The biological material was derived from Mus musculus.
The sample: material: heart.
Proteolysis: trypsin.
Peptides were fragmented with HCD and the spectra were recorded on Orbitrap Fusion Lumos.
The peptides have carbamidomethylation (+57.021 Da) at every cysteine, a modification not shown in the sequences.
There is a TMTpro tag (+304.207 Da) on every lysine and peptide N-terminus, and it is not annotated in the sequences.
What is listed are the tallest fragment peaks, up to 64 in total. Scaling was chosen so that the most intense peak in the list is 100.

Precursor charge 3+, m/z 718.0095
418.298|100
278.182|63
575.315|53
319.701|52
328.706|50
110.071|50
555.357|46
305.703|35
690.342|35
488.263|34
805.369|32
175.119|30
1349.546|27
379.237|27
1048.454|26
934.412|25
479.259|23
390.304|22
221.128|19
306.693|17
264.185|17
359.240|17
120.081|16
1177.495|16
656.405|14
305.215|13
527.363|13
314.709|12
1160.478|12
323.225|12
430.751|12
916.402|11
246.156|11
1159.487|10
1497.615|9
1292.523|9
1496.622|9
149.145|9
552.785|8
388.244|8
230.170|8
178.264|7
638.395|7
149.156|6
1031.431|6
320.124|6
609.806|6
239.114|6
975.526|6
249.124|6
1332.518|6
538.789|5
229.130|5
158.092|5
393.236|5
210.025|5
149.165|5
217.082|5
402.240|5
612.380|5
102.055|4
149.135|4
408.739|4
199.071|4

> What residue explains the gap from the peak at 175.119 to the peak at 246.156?
Measured gap 71.037 versus residue mass 71.037: a match to alanine (A).

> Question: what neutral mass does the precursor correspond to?
2151.007 Da [(m/z − 1.00728) × 3].

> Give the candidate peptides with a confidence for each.
LHTFGDENEDDSELAR [firm]

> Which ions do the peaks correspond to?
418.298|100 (b1)
278.182|63 (b2 2+)
575.315|53 (y5)
319.701|52 (b3-H2O 2+)
328.706|50 (b3 2+)
110.071|50 (Imm-H)
555.357|46 (b2)
305.703|35 (?)
690.342|35 (y6)
488.263|34 (b6 2+)
805.369|32 (y7)
175.119|30 (y1)
1349.546|27 (y12)
379.237|27 (?)
1048.454|26 (y9)
934.412|25 (y8)
479.259|23 (b6-H2O 2+)
390.304|22 (a1)
221.128|19 (int. TF-CO)
306.693|17 (?)
264.185|17 (?)
359.240|17 (y3)
120.081|16 (Imm-F)
1177.495|16 (y10)
656.405|14 (b3)
305.215|13 (tag ion)
527.363|13 (a2)
314.709|12 (?)
1160.478|12 (y10-NH3)
323.225|12 (?)
430.751|12 (b5 2+)
916.402|11 (y8-H2O)
246.156|11 (y2)
1159.487|10 (y10-H2O)
1497.615|9 (y13 13C)
1292.523|9 (y11)
1496.622|9 (y13)
149.145|9 (?)
552.785|8 (b7 2+)
388.244|8 (?)
230.170|8 (?)
178.264|7 (?)
638.395|7 (b3-H2O)
149.156|6 (?)
1031.431|6 (y9-NH3)
320.124|6 (int. FGD)
609.806|6 (b8 2+)
239.114|6 (int. HT)
975.526|6 (b6)
249.124|6 (int. TF)
1332.518|6 (y12-NH3)
538.789|5 (?)
229.130|5 (y2-NH3)
158.092|5 (y1-NH3)
393.236|5 (b4-H2O 2+)
210.025|5 (?)
149.165|5 (?)
217.082|5 (int. SE)
402.240|5 (b4 2+)
612.380|5 (?)
102.055|4 (Imm-E)
149.135|4 (?)
408.739|4 (?)
199.071|4 (int. SE-H2O)

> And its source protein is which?
Netrin-1 (Ntn1, O09118), residues 254 to 269.

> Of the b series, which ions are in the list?
b1, b2, b3, b4, b5, b6, b7 and b8.

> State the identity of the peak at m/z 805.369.
m/z 805.369 is assigned as y7, that is, the last 7 residues (DDSELAR), charge 1+.